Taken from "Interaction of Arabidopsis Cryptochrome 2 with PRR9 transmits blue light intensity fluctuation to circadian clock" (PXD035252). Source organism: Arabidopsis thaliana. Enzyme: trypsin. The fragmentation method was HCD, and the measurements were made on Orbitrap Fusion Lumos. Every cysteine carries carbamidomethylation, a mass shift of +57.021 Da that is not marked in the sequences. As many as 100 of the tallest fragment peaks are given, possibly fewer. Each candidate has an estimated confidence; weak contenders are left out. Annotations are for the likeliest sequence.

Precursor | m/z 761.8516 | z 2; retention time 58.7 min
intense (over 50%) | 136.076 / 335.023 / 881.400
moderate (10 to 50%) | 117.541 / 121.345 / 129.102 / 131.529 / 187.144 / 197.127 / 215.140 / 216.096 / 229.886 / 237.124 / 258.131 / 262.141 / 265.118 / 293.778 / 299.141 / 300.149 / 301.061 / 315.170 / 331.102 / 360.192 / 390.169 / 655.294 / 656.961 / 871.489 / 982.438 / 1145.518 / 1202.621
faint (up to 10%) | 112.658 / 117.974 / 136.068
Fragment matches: {"262.14": "y2", "655.29": "y5", "881.40": "y7", "982.44": "y8", "1145.52": "y9", "215.14": "b2", "197.13": "b2-H2O", "360.19": "b3-H2O", "187.14": "a2", "237.12": "internal-TY-CO", "265.12": "internal-TY", "390.17": "internal-PEY", "136.08": "immonium Y"}
Leading candidate: LTYYTPEYETKD (99%)
Modifications: none; Elemental formula: C70H99N13O25; Matched intensity: 50%; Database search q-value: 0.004; Observed mass: 1521.689 Da; Cleavage: one end was not made by the enzyme